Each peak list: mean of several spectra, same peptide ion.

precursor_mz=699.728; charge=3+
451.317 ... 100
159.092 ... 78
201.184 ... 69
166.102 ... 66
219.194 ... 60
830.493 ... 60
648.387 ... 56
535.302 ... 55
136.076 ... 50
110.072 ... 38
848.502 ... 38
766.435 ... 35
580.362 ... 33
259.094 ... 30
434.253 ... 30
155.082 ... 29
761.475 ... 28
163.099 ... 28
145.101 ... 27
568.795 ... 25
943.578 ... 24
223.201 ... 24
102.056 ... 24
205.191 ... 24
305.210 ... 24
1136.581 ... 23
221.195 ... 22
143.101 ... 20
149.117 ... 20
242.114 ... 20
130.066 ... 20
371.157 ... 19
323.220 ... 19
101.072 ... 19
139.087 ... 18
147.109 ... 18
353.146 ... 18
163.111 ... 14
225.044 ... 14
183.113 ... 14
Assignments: 451.317 -> y1 | 159.092 -> immonium W | 830.493 -> b5-H2O | 648.387 -> b3 | 535.302 -> b2 | 848.502 -> b5 | 766.435 -> y3 | 580.362 -> y2 | 434.253 -> b1 | 155.082 -> int(PG) | 761.475 -> b4 | 568.795 -> y7^2+ | 943.578 -> b6-H2O | 102.056 -> immonium E | 305.210 -> intact tag | 1136.581 -> y7 | 242.114 -> int(PGS) | 371.157 -> int(PGSE)
Proposed peptide: (itraq8)-ETILSLPGSEWEK(itraq8) (confidence 0.99)
Elemental formula: C81[13C]14H153N21[15N]2O29
Monoisotopic mass: 2096.1615 Da
Bonds covered: 9 of 12
Protein: Ribosomal protein S12 methylthiotransferase accessory factor YcaO (ycaO, P75838)
Residues: 412-424
Residues the ladder does not order: P7-E10

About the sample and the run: Sample source (organism): Escherichia coli. Fragment ions were generated by HCD.